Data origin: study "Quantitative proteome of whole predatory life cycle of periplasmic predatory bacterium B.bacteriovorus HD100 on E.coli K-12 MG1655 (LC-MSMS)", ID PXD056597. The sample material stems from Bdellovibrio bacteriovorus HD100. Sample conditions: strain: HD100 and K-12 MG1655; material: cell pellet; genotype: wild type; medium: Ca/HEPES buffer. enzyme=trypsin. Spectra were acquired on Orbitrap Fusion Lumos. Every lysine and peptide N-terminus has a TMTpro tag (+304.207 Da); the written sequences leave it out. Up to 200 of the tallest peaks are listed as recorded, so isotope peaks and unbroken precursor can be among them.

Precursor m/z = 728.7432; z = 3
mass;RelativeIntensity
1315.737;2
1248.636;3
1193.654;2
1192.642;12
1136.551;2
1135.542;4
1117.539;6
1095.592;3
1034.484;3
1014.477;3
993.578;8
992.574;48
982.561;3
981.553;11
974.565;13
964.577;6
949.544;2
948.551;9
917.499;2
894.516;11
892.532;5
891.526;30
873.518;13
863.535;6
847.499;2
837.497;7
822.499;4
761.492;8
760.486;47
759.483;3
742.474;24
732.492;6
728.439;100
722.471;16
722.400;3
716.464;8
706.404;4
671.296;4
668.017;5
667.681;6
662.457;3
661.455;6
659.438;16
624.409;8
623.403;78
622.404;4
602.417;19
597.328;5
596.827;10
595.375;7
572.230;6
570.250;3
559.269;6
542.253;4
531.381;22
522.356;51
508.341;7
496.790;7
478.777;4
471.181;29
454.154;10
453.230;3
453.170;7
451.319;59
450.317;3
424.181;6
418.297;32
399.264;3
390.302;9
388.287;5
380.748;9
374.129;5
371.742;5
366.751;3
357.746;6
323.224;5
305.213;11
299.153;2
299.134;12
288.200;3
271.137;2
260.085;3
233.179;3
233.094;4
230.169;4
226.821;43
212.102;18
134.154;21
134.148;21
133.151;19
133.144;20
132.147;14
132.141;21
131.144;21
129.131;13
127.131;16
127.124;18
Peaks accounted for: y1 +K 451.319; y2 +A 522.356; y3 +T 623.403; y4 +V 722.471; y5 +D 837.497; y6 +G 894.516; y7 +S 981.553; y8 +N 1095.592; y9 +P 1192.642; y9++ 596.827; b1 +I 418.297; b2 +L 531.381; b3 +A 602.417; b4 +G 659.438; b5 +T 760.486; b6 +M 891.526; b7 +T 992.574; b5-H2O 742.474; b6-H2O 873.518; b7-H2O 974.565; a1 390.302; a5 732.492; a6 863.535; a7 964.577; internal PN 212.102; internal TM 233.094; internal SGD 260.085; internal PNS 299.134; internal NSGD 374.129; internal PNSGD 471.181; internal PNSGDV 570.250; cleaved tag 305.213; reporter 127.124; reporter 127.131; reporter 129.131; reporter 131.144; reporter 132.141; reporter 132.147; reporter 133.144; reporter 133.151; reporter 134.148; reporter 134.154; y9++ isotope 597.328; y3 isotope 624.409; b5 isotope 761.492; b6 isotope 892.532; y7 isotope 982.561; b7 isotope 993.578; y9 isotope 1193.654
Match: ILAGTMTPNSGDVTAK
Estimated probability: 99%
Other possibilities: nothing close
Chemical formula: C82[13C]14H164N20[15N]4O30S
Theoretical neutral mass: 2183.2117 Da
Error: -1.8 ppm
Bond coverage: 15 of 15
Source protein: ABC transporter ATP-binding protein (Bd0995, Q6MP69)
Order not shown by the fragments: none